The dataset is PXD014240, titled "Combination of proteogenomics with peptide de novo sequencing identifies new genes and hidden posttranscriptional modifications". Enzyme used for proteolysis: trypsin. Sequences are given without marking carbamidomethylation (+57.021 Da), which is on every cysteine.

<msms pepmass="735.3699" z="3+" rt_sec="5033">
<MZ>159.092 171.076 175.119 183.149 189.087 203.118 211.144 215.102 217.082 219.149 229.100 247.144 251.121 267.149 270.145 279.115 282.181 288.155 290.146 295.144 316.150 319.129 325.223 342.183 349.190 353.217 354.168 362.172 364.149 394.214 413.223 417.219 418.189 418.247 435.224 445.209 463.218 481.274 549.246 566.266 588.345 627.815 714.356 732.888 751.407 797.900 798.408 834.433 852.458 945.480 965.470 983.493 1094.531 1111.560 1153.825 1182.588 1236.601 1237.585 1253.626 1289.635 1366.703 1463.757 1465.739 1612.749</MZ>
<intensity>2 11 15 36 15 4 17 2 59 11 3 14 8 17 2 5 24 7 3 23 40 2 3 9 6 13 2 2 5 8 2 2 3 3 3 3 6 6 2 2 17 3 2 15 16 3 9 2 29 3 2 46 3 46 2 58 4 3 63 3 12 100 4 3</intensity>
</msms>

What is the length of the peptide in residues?
19 residues.

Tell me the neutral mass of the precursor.
Evaluating 3 × (m/z − 1.00728) gives 2203.088 Da.

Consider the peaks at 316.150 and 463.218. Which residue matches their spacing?
Between the peaks lies a gap of 147.068, matching phenylalanine (F), for which the residue mass is 147.068.

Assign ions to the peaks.
175.12 [y1]; 183.15 [int PI-28]; 189.09 [a2]; 211.14 [int PI]; 215.10 [int DV]; 217.08 [b2]; 219.15 [int VF-28]; 229.10 [int MP]; 247.14 [int VF]; 251.12 [int FM-28]; 267.15 [int FF-28]; 279.12 [int FM]; 282.18 [int PIA]; 288.16 [a3]; 290.15 [y2]; 295.14 [int FF]; 316.15 [b3]; 342.18 [int MPI]; 353.22 [int PIAA]; 362.17 [int DVF]; 394.21 [int VFF]; 413.22 [int MPIA]; 418.25 [y3]; 435.22 [a4]; 445.21 [b4-18]; 463.22 [b4]; 481.27 [int PIAAQ]; 588.35 [y5]; 751.41 [y6]; 797.90 [y14^2]; 834.43 [y7-18]; 852.46 [y7]; 965.47 [y8-18]; 983.49 [y8]; 1094.53 [y9-17]; 1111.56 [y9]; 1182.59 [y10]; 1236.60 [y11-17]; 1253.63 [y11]; 1366.70 [y12]; 1463.76 [y13]

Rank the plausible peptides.
TDVFFMPIAAQMTYGIKDR - 99%

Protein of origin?
Elongation factor 1-alpha (SMACR_03426, A0A8S8ZCE2), residues 481 to 499.

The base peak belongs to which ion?
The peak at m/z 1463.757 is y13: the last 13 residues (PIAAQMTYGIKDR), charge 1+.

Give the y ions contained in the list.
y1, y2, y3, y5, y6, y7, y8, y9, y10, y11, y12, y13 and y14.